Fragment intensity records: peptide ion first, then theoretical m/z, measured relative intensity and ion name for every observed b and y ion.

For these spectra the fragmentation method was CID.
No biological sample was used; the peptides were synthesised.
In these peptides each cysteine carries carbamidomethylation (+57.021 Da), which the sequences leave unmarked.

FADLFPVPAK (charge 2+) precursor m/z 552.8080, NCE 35
218.150: 2 [y2+]
219.113: 13 [b2+]
256.166: 1 [y5++]
315.203: 46 [y3+]
329.700: 1 [y6++]
334.140: 30 [b3+]
386.242: 1 [y7++]
414.271: 3 [y4+]
443.755: 1 [y8++]
447.224: 32 [b4+]
479.274: 1 [y9++]
511.324: 100 [y5+]
594.292: 46 [b5+]
658.392: 96 [y6+]
691.345: 2 [b6+]
771.476: 16 [y7+]
790.413: 39 [b7+]
886.503: 58 [y8+]
887.466: 29 [b8+]
957.540: 5 [y9+]
958.503: 5 [b9+]

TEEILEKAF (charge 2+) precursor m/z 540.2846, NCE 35
166.086: 43 [y1+]
231.098: 41 [b2+]
237.123: 21 [y2+]
304.176: 2 [y5++]
360.140: 35 [b3+]
365.218: 27 [y3+]
422.227: 7 [b7++]
425.239: 7 [y7++]
457.745: 50 [b8++]
473.224: 31 [b4+]
489.761: 2 [y8++]
494.261: 42 [y4+]
586.308: 20 [b5+]
607.345: 69 [y5+]
715.351: 27 [b6+]
720.429: 35 [y6+]
843.446: 34 [b7+]
849.472: 81 [y7+]
914.483: 100 [b8+]
978.514: 1 [y8+]

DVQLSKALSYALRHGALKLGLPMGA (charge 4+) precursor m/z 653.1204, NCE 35
215.103: 9 [b2+]
278.117: 3 [y3+]
336.190: 2 [b6++]
343.161: 13 [b3+]
371.708: 2 [b7++]
375.170: 28 [y4+]
388.890: 1 [y12+++]
393.731: 1 [y8++]
440.924: 2 [y13+++]
450.273: 2 [y9++]
456.245: 8 [b4+]
471.766: 4 [b9++]
478.618: 2 [y14+++]
482.609: 3 [b13+++]
485.791: 1 [y10++]
488.254: 9 [y5+]
502.298: 4 [y15+++]
514.302: 3 [y11++]
543.277: 5 [b5+]
545.275: 8 [y6+]
553.298: 6 [b10++]
556.652: 13 [y16+++]
582.832: 11 [y12++]
585.663: 27 [y17+++]
588.817: 18 [b11++]
608.676: 11 [b17+++]
623.357: 10 [y18+++]
645.359: 1 [b12++]
647.036: 1 [y19+++]
658.359: 5 [y7+]
660.882: 6 [y13++]
671.372: 7 [b6+]
689.069: 12 [b19+++]
708.076: 13 [b20+++]
717.424: 20 [y14++]
723.409: 8 [b13++]
742.409: 22 [b7+]
752.943: 28 [y15++]
786.454: 12 [y8+]
791.939: 17 [b14++]
820.449: 6 [b15++]
832.149: 7 [y24+++]
834.474: 54 [y16++]
855.493: 20 [b8+]
855.968: 20 [b16++]
877.990: 100 [y17++]
899.538: 12 [y9+]
912.510: 26 [b17++]
934.532: 15 [y18++]
942.525: 7 [b9+]
970.051: 4 [y19++]
970.575: 7 [y10+]
976.557: 3 [b18++]
1027.597: 3 [y11+]
1033.099: 3 [b19++]
1034.098: 2 [y20++]
1061.610: 6 [b20++]
1077.614: 3 [y21++]
1105.589: 2 [b10+]
1164.656: 1 [y12+]
1166.679: 1 [b22++]
1176.626: 2 [b11+]
1247.720: 1 [y24++]
1260.710: 1 [b24++]
1289.710: 1 [b12+]
1445.811: 1 [b13+]
1504.878: 1 [y15+]

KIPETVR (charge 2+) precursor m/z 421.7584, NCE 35
175.119: 1 [y1+]
234.644: 1 [b4++]
242.186: 16 [b2+]
274.187: 1 [y2+]
285.168: 1 [b5++]
301.169: 10 [y5++]
334.703: 1 [b6++]
339.239: 1 [b3+]
357.711: 8 [y6++]
375.235: 1 [y3+]
468.282: 1 [b4+]
504.278: 1 [y4+]
569.329: 1 [b5+]
601.330: 100 [y5+]
668.398: 1 [b6+]
714.414: 14 [y6+]

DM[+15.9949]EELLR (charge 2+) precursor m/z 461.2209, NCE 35
175.119: 21 [y1+]
263.070: 30 [b2+]
288.203: 27 [y2+]
330.190: 12 [y5++]
392.112: 8 [b3+]
401.287: 20 [y3+]
403.707: 21 [y6++]
521.155: 9 [b4+]
530.330: 28 [y4+]
634.239: 13 [b5+]
659.372: 100 [y5+]
747.323: 13 [b6+]
806.408: 1 [y6+]

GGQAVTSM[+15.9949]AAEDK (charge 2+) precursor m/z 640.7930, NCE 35
243.109: 7 [b3+]
262.140: 9 [y2+]
314.146: 19 [b4+]
340.650: 2 [y6++]
384.166: 1 [y7++]
391.182: 21 [y3+]
413.214: 34 [b5+]
462.219: 18 [y4+]
484.224: 3 [y9++]
514.262: 18 [b6+]
519.742: 7 [y10++]
533.257: 21 [y5+]
601.294: 9 [b7+]
612.282: 3 [y12++]
680.292: 15 [y6+]
748.329: 9 [b8+]
767.324: 40 [y7+]
819.367: 13 [b9+]
868.372: 100 [y8+]
890.404: 25 [b10+]
967.440: 29 [y9+]
1019.446: 22 [b11+]
1038.477: 22 [y10+]
1134.473: 8 [b12+]

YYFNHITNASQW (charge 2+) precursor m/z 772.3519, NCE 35
327.134: 6 [b2+]
333.156: 12 [y2+]
419.698: 1 [b6++]
420.188: 22 [y3+]
470.222: 1 [b7++]
474.202: 3 [b3+]
491.225: 9 [y4+]
527.243: 1 [b8++]
535.754: 1 [y9++]
562.762: 16 [b9++]
588.245: 10 [b4+]
605.268: 20 [y5+]
606.278: 11 [b10++]
609.289: 4 [y10++]
670.307: 100 [b11++]
706.315: 13 [y6+]
725.304: 5 [b5+]
819.400: 4 [y7+]
838.388: 23 [b6+]
939.436: 29 [b7+]
956.458: 3 [y8+]
1053.479: 24 [b8+]
1070.501: 3 [y9+]
1124.516: 86 [b9+]
1211.548: 28 [b10+]
1217.570: 9 [y10+]
1339.607: 23 [b11+]
1380.633: 1 [y11+]